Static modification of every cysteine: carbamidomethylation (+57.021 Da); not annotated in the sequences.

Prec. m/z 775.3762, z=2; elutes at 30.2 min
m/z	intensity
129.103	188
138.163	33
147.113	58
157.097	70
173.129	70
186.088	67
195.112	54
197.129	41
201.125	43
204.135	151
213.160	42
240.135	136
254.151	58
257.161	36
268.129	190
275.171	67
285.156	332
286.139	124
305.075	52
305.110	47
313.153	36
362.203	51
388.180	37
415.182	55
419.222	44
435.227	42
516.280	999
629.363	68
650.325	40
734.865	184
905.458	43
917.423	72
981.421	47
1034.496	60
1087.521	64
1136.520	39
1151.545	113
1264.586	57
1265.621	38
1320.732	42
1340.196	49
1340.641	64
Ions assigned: 516.280 (y6), 268.129 (b2-H2O), 129.103 (a1), 204.135 (y2), 286.139 (b2), 157.097 (b1), 629.363 (y7), 275.171 (y3), 1034.496 (y10), 147.113 (y1), 1264.586 (y12), 415.182 (b3), 362.203 (y4), 419.222 (y5), 905.458 (y9), 257.161 (y3-H2O)
Ranked matches: {"[Formyl]-KEETEEFIPGSAGK": 0.85}
Mods: formylation on the N-terminus; Molecular formula: C67H104N16O26; Mass error: +4.6 ppm; Backbone bonds with an ion: 12 of 13; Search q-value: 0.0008; Protein's organism: Sordaria macrospora; Observed mass: 1548.738 Da

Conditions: The sample derives from Sordaria macrospora. Recorded for this sample: genotype: wild type; medium: SWG medium. The digest was prepared with trypsin. The spectra come from Q Exactive HF, and fragmentation was by HCD.